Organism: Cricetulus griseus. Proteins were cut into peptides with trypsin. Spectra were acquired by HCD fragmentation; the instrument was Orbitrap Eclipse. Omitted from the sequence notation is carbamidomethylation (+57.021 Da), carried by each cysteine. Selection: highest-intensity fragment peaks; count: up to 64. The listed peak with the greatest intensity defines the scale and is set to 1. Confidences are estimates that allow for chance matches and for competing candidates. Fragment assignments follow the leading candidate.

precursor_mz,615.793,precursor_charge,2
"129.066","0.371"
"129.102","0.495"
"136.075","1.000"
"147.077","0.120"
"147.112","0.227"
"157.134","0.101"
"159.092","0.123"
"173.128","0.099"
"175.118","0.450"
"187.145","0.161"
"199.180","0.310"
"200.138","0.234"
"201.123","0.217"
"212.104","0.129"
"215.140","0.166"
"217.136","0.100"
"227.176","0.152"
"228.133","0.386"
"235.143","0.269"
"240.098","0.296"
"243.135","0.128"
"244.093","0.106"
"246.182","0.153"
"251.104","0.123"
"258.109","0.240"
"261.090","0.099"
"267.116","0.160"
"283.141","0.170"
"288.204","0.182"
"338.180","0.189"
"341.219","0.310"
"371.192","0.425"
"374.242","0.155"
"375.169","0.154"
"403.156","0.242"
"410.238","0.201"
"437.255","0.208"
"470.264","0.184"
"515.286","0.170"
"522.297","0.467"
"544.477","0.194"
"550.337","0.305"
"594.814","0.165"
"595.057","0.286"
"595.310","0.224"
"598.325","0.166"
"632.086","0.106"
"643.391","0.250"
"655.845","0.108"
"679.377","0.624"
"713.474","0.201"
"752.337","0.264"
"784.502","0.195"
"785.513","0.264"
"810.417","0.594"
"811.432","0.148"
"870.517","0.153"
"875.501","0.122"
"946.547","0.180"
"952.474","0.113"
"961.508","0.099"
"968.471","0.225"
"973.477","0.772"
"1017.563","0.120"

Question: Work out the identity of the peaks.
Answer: {"y1 +R": 175.118, "y2 +Y": 338.180, "y3 +V": 437.255, "y4 +L": 550.337, "y5 +E": 679.377, "y6 +M": 810.417, "y7 +Y": 973.477, "b2 +EQ": 258.109, "b2-H2O": 240.098, "b3-H2O": 403.156, "imm Y": 136.075}

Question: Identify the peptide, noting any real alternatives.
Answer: EQYMELVYR
Estimated probability: 0.99
Runners-up: none found

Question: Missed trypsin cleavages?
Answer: Zero missed sites.

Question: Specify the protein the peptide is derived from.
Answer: DNA-directed RNA polymerase subunit (Polr1a, A0A9J7GIK1), residues 658 to 666; number of other genes with the same peptide: 1.

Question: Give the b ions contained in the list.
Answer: b2.